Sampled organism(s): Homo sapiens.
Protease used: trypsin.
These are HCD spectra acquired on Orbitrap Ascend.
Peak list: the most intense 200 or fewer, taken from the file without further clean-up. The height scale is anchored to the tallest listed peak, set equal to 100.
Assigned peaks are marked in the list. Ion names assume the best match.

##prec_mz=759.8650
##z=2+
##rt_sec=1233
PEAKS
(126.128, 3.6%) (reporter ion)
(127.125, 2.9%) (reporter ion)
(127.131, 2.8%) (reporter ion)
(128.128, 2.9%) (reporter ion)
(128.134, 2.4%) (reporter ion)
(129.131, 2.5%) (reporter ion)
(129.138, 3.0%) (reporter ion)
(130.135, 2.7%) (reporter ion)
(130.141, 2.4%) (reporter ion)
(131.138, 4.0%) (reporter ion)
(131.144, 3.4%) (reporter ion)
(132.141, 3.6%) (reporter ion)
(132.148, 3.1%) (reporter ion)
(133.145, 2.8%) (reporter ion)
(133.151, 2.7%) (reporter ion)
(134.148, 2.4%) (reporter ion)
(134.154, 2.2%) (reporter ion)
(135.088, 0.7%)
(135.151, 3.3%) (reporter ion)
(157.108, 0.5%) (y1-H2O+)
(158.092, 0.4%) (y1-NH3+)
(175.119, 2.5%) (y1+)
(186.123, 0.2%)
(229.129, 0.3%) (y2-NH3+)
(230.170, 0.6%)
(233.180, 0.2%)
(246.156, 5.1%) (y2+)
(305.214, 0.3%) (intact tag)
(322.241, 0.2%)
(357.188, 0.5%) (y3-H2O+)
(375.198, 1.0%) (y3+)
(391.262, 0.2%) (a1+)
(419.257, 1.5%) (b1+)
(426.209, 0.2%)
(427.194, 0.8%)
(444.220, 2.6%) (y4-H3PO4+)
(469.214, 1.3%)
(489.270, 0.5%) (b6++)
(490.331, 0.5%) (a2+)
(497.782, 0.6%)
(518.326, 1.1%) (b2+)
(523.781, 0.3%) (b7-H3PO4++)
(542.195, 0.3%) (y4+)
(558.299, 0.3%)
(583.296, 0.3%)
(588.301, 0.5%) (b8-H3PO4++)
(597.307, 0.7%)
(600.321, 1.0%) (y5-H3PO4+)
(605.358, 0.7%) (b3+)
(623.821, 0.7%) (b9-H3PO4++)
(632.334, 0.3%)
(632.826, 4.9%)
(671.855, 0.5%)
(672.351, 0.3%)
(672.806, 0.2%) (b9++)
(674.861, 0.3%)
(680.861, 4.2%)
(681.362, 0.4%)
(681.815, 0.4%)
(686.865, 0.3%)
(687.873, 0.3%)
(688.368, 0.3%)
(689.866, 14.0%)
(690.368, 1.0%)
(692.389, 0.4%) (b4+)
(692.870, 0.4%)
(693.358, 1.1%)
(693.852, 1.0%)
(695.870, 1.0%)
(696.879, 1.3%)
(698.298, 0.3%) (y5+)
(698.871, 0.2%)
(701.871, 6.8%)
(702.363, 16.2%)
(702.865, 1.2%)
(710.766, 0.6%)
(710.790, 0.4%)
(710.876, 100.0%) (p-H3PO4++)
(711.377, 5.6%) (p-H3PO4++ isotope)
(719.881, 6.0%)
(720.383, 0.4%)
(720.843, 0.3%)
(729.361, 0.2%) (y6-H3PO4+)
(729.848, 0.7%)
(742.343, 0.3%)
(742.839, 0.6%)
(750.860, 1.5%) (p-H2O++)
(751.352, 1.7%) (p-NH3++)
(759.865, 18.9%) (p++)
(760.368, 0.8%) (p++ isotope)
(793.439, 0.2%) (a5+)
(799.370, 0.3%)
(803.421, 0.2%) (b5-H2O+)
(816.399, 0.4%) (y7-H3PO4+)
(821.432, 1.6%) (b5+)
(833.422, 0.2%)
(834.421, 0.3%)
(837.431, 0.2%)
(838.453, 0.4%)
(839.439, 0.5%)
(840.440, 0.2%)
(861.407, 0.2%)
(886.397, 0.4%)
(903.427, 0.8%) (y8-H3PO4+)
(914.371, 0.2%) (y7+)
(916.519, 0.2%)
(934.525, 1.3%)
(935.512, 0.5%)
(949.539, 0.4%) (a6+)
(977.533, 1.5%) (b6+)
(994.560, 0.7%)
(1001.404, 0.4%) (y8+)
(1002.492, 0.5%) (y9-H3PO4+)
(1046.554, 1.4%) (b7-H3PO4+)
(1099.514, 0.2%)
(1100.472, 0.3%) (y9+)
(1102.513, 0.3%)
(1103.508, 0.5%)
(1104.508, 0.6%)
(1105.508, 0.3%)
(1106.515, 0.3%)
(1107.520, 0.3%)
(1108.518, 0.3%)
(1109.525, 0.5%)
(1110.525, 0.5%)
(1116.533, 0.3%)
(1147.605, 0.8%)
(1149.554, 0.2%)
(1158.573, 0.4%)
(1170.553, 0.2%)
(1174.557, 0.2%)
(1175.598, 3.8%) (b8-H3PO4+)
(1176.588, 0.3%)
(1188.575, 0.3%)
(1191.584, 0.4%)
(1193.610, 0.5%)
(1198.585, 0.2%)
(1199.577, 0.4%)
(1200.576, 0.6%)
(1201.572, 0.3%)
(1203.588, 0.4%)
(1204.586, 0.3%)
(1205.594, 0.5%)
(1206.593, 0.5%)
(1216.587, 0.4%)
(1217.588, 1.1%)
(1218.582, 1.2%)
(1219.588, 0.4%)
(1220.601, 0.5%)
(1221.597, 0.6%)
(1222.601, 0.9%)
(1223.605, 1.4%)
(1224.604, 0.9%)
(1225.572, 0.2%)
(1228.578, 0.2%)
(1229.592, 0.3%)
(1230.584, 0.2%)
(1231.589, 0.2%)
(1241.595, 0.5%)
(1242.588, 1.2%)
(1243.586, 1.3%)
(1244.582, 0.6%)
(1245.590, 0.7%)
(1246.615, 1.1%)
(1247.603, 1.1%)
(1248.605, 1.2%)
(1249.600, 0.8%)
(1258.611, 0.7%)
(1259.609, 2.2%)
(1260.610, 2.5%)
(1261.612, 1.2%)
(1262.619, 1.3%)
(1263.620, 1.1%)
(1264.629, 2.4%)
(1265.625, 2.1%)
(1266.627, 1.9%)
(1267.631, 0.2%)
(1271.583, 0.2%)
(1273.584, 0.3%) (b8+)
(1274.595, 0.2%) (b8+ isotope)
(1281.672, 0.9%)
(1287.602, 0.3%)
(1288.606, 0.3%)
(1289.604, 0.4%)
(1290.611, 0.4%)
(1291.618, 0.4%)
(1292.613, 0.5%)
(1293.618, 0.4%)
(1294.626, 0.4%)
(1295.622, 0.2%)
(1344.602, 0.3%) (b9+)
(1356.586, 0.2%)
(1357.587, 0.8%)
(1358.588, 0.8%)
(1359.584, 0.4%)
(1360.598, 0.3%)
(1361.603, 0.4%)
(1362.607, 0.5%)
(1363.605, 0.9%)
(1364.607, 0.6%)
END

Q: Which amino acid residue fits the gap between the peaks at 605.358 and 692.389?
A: The match is serine (S): gap 87.031, residue mass 87.032.

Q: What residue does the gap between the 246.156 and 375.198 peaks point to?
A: Measured gap 129.042 versus residue mass 129.043: a match to glutamate (E).

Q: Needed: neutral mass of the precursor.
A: 1517.715 Da, found by subtracting 1.00728 from the m/z and multiplying the difference by 2.

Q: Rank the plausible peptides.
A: [TMTpro]-NVSSERS[Phospho]EAR
How sure: almost certain
Lower-ranked matches: none

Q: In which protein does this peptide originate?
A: Catenin delta-1 (CTNND1, O60716), residues 536 to 545.

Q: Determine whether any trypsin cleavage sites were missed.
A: missed=1; after R6.

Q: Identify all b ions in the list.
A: b1, b2, b3, b4, b5, b6, b8 and b9.

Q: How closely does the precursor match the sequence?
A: Theoretical m/z = 759.8653, thus error = -0.4 ppm.